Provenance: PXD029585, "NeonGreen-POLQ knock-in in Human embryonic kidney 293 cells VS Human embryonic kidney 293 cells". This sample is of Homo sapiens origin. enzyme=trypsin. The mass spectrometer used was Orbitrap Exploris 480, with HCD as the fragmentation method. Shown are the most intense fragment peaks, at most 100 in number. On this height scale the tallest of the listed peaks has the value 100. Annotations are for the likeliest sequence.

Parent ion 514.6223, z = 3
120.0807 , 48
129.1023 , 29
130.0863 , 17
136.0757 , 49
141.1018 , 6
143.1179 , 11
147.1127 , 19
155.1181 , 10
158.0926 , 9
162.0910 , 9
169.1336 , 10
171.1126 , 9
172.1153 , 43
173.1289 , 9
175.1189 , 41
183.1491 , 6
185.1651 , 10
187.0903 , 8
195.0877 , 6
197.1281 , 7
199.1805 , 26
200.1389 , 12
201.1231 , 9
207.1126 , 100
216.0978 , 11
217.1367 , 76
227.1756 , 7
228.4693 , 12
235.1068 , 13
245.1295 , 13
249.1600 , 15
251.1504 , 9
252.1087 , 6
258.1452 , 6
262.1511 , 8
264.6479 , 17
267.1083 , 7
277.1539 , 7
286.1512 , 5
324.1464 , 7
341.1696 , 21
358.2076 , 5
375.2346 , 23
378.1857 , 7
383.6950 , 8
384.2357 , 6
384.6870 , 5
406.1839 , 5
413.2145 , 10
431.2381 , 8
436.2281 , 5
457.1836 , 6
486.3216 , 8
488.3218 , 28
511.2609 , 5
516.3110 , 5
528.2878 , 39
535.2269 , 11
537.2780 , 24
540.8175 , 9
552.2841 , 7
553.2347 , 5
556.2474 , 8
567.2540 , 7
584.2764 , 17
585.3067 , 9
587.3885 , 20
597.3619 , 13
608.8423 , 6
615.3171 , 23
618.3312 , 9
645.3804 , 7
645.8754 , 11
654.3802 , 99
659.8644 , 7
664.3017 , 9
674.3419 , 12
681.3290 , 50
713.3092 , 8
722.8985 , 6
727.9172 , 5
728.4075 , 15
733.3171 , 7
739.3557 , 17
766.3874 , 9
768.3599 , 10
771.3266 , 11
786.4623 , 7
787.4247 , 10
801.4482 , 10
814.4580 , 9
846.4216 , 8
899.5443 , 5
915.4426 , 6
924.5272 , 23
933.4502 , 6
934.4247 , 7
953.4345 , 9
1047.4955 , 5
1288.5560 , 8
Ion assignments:
imm F 120.0807
y1-NH3 158.0926
y1 175.1189
a2 207.1126
b2 235.1068
y4^2 264.6479
y2-NH3 286.1512
internal NLR 384.2357
y3 431.2381
y4-NH3 511.2609
y4 528.2878
y9^2 540.8175
y10^2 597.3619
y5 615.3171
b5 618.3312
y11-H2O^2 645.3804
y11-NH3^2 645.8754
y11^2 654.3802
y12^2 727.9172
y6 728.4075
a7 786.4623
b7 814.4580
y8 924.5272
Peptide call: SFNLRPVLSPQQR
Match confidence: 99%
PTMs: none; Matched intensity: 35%; Cleavages seen: 10 of 12; Taxon: Homo sapiens; Observed mass: 1540.845 Da